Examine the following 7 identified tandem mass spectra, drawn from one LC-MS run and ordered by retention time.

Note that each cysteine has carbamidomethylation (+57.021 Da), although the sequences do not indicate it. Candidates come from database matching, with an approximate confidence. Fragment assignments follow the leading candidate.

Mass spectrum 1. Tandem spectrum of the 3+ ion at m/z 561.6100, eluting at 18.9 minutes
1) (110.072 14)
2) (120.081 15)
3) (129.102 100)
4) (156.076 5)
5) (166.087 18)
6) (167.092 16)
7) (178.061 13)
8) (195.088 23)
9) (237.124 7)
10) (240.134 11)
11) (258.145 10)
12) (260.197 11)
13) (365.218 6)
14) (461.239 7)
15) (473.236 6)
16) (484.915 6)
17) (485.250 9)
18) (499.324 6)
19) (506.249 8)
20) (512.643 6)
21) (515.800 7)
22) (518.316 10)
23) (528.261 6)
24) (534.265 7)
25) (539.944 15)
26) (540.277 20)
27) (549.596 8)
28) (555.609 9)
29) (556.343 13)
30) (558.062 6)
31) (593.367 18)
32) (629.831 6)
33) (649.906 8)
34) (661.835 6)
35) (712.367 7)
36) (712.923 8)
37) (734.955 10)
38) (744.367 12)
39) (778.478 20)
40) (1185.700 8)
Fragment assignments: 166.087 is y1; 237.124 is y2; 365.218 is y3; 744.367 is y12++; 195.088 is b2; 712.367 is y12-CH4SO++; 167.092 is a2; 539.944 is parent-CH4SO+++; 110.072 is immonium H; 120.081 is immonium F; 540.277 is parent-CH4SO+++ isotope
Plausible peptides:
  GHGRFQTM(+15.99)EEKKAF at M+1 - 0.90
Theoretical neutral mass: 1680.8042 Da; Intensity explained: 31%; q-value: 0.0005; Protein: Large ribosomal subunit protein uL3 (RPL3, P39023)

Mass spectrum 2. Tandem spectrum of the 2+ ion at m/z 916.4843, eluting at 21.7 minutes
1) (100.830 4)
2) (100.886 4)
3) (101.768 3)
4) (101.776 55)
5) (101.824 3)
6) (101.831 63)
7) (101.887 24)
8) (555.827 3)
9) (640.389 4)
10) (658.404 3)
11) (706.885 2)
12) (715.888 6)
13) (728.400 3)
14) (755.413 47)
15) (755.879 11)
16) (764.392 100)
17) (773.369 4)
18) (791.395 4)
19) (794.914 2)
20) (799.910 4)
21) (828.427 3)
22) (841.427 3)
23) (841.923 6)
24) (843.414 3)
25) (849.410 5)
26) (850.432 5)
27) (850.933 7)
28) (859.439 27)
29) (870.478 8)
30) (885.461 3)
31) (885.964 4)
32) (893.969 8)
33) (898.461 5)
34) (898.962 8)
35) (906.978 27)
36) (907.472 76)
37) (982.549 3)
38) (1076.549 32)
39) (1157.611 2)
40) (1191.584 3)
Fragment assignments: 849.410 is y8; 1076.549 is y10; 1191.584 is y11; 794.914 is y14++; 640.389 is b5; 755.413 is b6; 982.549 is b8; 555.827 is b9++; 706.885 is b12++; 764.392 is b13++; 799.910 is b14++; 850.432 is b15++; 843.414 is y15-NH3++; 755.879 is b13-NH3++; 791.395 is b14-NH3++; 841.427 is b15-H2O++; 841.923 is b15-NH3++; 906.978 is parent-H2O++; 907.472 is parent-NH3++; 850.933 is b15++ isotope
Plausible peptides:
  KNQIRDARKACADATL at M+1 - 0.99
Theoretical neutral mass: 1829.9530 Da; Intensity explained: 59%; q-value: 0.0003; Protein: Guanine nucleotide-binding protein G(I)/G(S)/G(T) subunit beta-1 (GNB1, P62873)

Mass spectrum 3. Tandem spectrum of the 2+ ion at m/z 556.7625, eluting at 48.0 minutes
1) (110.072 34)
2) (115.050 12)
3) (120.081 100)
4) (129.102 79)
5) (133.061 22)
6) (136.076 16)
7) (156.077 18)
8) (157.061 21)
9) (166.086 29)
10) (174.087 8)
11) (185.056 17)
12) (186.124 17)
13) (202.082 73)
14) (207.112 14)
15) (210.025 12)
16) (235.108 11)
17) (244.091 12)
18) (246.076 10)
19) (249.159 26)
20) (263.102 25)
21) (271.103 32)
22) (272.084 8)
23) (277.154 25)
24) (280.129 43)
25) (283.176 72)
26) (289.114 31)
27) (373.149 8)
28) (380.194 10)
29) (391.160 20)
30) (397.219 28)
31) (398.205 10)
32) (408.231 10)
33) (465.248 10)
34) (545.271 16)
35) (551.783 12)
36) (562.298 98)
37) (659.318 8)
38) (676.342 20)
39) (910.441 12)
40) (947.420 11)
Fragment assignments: 166.086 is y1; 280.129 is y2; 465.248 is y4; 562.298 is y5; 676.342 is y6; 910.441 is y8; 202.082 is b2; 289.114 is b3; 263.102 is y2-NH3; 545.271 is y5-NH3; 659.318 is y6-NH3; 185.056 is b2-NH3; 271.103 is b3-H2O; 272.084 is b3-NH3; 174.087 is a2; 186.124 is internal GK; 207.112 is internal SF-CO; 235.108 is internal SF; 283.176 is internal PGK; 397.219 is internal NPGK; 120.081 is immonium F
Plausible peptides:
  SNSFNPGKNF at M+1 - 0.99
Theoretical neutral mass: 1110.5094 Da; Intensity explained: 64%; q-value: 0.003; Protein: Protein-tyrosine kinase 2-beta (PTK2B, Q14289)

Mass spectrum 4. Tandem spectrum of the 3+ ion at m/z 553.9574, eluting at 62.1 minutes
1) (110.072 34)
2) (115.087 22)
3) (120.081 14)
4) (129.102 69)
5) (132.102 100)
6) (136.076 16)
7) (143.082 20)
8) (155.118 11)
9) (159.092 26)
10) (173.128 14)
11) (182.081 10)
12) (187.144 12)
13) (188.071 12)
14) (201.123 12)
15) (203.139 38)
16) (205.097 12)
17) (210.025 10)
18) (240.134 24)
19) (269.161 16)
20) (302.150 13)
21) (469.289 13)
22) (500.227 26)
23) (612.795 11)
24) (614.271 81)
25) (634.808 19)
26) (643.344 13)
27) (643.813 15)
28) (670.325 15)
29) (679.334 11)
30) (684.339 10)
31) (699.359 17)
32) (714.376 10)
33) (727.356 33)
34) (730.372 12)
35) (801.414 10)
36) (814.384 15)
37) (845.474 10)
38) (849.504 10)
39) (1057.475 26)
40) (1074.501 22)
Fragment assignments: 132.102 is y1; 203.139 is y2; 845.474 is y9; 500.227 is b4; 614.271 is b5; 727.356 is b6; 814.384 is b7; 1057.475 is b10; 643.813 is b12++; 634.808 is b12-H2O++; 684.339 is b13-H2O++; 699.359 is a6; 115.087 is internal AA-CO; 143.082 is internal AA; 173.128 is internal LS-CO; 201.123 is internal LS
Plausible peptides:
  RPMDNLSGGEKTVAAL at M+1 - 0.99
Theoretical neutral mass: 1657.8458 Da; Intensity explained: 53%; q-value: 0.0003; Protein: Structural maintenance of chromosomes protein 1A (SMC1A, Q14683)

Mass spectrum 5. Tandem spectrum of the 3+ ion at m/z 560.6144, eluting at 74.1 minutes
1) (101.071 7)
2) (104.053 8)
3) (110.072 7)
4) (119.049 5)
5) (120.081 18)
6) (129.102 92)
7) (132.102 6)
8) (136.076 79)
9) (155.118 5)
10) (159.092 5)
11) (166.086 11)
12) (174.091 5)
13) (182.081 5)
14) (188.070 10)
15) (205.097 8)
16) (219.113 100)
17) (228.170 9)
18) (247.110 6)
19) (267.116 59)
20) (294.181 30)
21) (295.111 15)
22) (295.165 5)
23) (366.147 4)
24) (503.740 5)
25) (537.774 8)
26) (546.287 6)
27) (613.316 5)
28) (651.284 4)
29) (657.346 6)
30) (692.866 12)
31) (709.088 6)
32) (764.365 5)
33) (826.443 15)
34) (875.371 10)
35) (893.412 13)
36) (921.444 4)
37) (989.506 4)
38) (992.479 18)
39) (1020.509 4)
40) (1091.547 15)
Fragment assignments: 166.086 is y1; 294.181 is y2; 657.346 is y11++; 692.866 is y12++; 295.111 is b2; 366.147 is b3; 613.316 is y10-NH3++; 267.116 is a2; 101.071 is immonium Q; 104.053 is immonium M; 110.072 is immonium H; 120.081 is immonium F; 136.076 is immonium Y
Plausible peptides:
  YMAAQENHLEVVKF at M+1 - 0.90
Theoretical neutral mass: 1677.8185 Da; Intensity explained: 41%; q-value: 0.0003

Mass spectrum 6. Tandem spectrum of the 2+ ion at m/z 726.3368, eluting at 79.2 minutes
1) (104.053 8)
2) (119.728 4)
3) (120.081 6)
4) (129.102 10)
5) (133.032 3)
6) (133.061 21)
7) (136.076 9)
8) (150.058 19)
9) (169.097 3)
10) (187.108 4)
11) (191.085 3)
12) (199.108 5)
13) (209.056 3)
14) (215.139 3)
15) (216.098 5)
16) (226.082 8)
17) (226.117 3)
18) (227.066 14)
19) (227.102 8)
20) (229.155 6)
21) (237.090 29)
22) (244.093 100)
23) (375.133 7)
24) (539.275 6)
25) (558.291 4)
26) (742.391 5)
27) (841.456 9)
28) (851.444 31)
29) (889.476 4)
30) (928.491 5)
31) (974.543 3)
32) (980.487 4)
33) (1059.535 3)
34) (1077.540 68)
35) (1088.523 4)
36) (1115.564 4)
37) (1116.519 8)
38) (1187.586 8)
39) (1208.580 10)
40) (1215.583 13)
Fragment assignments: 150.058 is y1; 237.090 is y2; 851.444 is y7; 980.487 is y8; 1077.540 is y9; 539.275 is y9++; 1208.580 is y10; 244.093 is b2; 375.133 is b3; 1116.519 is b9; 1215.583 is b10; 1059.535 is y9-H2O; 226.082 is b2-H2O; 227.066 is b2-NH3; 216.098 is a2; 1088.523 is a9; 1187.586 is a10; 169.097 is internal VS-H2O; 187.108 is internal VS; 199.108 is internal PE-CO; 227.102 is internal PE; 742.391 is internal PEPRYV; 104.053 is immonium M; 136.076 is immonium Y
Plausible peptides:
  DQMPEPRYVVSM - 0.99
Theoretical neutral mass: 1450.6585 Da; Intensity explained: 81%; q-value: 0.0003; Protein: NADH dehydrogenase [ubiquinone] iron-sulfur protein 7, mitochondrial (NDUFS7, O75251)

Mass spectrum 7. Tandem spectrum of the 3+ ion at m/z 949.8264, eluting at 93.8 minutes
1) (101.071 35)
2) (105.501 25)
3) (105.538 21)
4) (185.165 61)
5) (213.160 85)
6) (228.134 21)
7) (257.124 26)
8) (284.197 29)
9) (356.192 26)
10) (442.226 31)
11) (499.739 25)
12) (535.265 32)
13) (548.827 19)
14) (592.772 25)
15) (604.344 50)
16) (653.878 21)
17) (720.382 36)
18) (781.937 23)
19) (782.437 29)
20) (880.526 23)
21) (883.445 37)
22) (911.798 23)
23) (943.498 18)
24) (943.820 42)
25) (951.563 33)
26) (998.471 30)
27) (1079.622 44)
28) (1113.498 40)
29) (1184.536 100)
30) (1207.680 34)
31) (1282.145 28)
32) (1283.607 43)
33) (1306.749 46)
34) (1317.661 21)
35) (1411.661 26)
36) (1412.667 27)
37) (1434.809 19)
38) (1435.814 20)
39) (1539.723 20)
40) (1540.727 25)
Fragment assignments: 535.265 is y4; 720.382 is y6; 883.445 is y7; 442.226 is y7++; 998.471 is y8; 499.739 is y8++; 1113.498 is y9; 1184.536 is y10; 592.772 is y10++; 1283.607 is y11; 1411.661 is y12; 1539.723 is y13; 213.160 is b2; 284.197 is b3; 880.526 is b8; 951.563 is b9; 1079.622 is b10; 1207.680 is b11; 604.344 is b11++; 1306.749 is b12; 653.878 is b12++; 1434.809 is b13; 781.937 is b14++; 185.165 is a2; 228.134 is internal QV; 257.124 is internal QQ; 356.192 is internal QQV; 101.071 is immonium Q; 782.437 is b14++ isotope; 1412.667 is y12 isotope; 1435.814 is b13 isotope; 1540.727 is y13 isotope
Plausible peptides:
  VLAPTRELAQQVQQVADDYGKCSRL at M+2 - 0.99
Theoretical neutral mass: 2844.4552 Da; Intensity explained: 85%; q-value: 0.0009; Protein: Probable ATP-dependent RNA helicase DDX17 (DDX17, Q92841)

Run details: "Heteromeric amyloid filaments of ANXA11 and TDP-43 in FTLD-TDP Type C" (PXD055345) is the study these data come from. This sample is of Homo sapiens origin. Experimental condition: material: prefrontal cortex, sarkosyl-insoluble filament extract; clinical group: FTLD-TDP type C; extract: sarkosyl-insoluble, chymotrypsin digest; fraction: 3. Proteins were cut into peptides with chymotrypsin. How were the spectra acquired? On Q Exactive Plus, using HCD.